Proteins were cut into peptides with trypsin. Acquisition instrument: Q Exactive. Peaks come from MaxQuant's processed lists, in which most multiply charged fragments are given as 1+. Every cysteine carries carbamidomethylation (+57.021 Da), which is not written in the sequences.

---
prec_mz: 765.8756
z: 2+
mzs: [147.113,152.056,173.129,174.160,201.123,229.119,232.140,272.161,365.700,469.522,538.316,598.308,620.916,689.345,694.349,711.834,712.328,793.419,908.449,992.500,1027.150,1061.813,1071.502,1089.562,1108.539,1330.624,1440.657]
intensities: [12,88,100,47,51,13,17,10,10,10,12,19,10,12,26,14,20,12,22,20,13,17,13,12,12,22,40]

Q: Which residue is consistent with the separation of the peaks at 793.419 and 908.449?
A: Here the gap is 115.030, a match for aspartate (D) with its residue mass of 115.027.

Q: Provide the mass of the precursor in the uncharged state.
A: Neutral mass: 1529.737 Da; formula: (m/z − 1.00728) × 2.

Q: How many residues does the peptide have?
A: It has 14 residues.

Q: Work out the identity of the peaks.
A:
| m/z | ion |
|---|---|
| 173.13 | a2 |
| 201.12 | b2 |
| 232.14 | y2 |
| 272.16 | b3 |
| 694.35 | y6 |
| 793.42 | y7 |
| 908.45 | y8 |
| 1071.50 | y9 |
| 1330.62 | y12 |

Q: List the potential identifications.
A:
#1 SLASTYDVFLSDGR [almost certain]

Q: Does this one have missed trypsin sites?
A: None were missed.

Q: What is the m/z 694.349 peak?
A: Identity of m/z 694.349: y6 - the last 6 residues (FLSDGR), charge 1+.

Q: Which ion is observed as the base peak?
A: Identity of m/z 173.129: a2 - the first 2 residues (SL), charge 1+, minus CO.